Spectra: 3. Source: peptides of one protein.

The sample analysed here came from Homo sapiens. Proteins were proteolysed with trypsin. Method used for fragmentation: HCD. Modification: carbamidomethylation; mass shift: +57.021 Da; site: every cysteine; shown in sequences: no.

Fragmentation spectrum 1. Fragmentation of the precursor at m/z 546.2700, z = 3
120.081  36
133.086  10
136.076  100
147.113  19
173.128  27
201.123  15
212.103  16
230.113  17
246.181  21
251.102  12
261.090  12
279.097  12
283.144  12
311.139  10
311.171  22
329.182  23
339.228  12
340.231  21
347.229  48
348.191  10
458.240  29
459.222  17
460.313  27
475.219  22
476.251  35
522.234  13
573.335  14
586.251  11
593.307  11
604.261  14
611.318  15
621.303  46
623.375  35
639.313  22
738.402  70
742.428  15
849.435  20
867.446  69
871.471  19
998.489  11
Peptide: QTVFYMEDYLTVK - 0.99
Fragment matches:
m/z 147.113: y1
m/z 246.181: y2
m/z 347.229: y3
m/z 460.313: y4
m/z 623.375: y5
m/z 738.402: y6
m/z 867.446: y7
m/z 998.489: y8
m/z 230.113: b2
m/z 329.182: b3
m/z 476.251: b4
m/z 639.313: b5
m/z 849.435: y7-H2O
m/z 212.103: b2-H2O
m/z 311.171: b3-H2O
m/z 458.240: b4-H2O
m/z 459.222: b4-NH3
m/z 621.303: b5-H2O
m/z 611.318: a5
m/z 173.128: TV-CO internal
m/z 201.123: TV internal
m/z 251.102: DY-CO internal
m/z 261.090: ME internal
m/z 279.097: DY internal
m/z 283.144: FY-CO internal
m/z 311.139: FY internal
m/z 348.191: TVF internal
m/z 120.081: immonium F
m/z 136.076: immonium Y

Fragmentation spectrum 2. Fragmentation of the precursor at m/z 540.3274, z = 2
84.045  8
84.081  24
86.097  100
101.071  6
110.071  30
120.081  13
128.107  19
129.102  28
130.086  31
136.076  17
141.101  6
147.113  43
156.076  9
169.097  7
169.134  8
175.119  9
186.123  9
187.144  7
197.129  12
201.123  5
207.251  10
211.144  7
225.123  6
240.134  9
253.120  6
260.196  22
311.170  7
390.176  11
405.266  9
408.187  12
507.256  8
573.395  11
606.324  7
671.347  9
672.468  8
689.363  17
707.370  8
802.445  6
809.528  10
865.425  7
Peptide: (+42.01)-LDHVVTIIK - 0.99
Fragment matches:
m/z 147.113: y1
m/z 260.196: y2
m/z 573.395: y5
m/z 672.468: y6
m/z 809.528: y7
m/z 405.266: y7(2+)
m/z 408.187: b3
m/z 507.256: b4
m/z 606.324: b5
m/z 707.370: b6
m/z 129.102: y1-H2O
m/z 130.086: y1-NH3
m/z 253.120: b2-H2O
m/z 390.176: b3-H2O
m/z 689.363: b6-H2O
m/z 802.445: b7-H2O
m/z 128.107: a1
m/z 201.123: VT internal
m/z 84.081: immonium K-NH3
m/z 86.097: immonium L/I
m/z 110.071: immonium H

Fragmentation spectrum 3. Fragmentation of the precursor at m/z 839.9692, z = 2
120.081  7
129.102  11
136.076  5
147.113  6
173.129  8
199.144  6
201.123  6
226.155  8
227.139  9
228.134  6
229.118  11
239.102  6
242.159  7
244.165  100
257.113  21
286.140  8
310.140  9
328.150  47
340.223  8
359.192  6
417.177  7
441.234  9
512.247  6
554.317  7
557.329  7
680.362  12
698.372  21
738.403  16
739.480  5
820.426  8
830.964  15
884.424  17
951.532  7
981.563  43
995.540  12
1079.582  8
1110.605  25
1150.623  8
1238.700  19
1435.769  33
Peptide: (+42.01)-DVAIKEPLVDVVDPK - 0.99
Fragment matches:
m/z 147.113: y1
m/z 244.165: y2
m/z 359.192: y3
m/z 557.329: y5
m/z 981.563: y9
m/z 1110.605: y10
m/z 1238.700: y11
m/z 257.113: b2
m/z 328.150: b3
m/z 441.234: b4
m/z 698.372: b6
m/z 1435.769: b13
m/z 129.102: y1-H2O
m/z 226.155: y2-H2O
m/z 227.139: y2-NH3
m/z 239.102: b2-H2O
m/z 310.140: b3-H2O
m/z 680.362: b6-H2O
m/z 229.118: a2
m/z 830.964: parent-H2O(2+)
m/z 199.144: VV internal

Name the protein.
Protein arginine N-methyltransferase 1 (PRMT1, Q99873).

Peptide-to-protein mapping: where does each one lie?
LDHVVTIIK (135-143), DVAIKEPLVDVVDPK (229-243), QTVFYMEDYLTVK (314-326).

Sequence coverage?
37 of 371 residues covered (10%).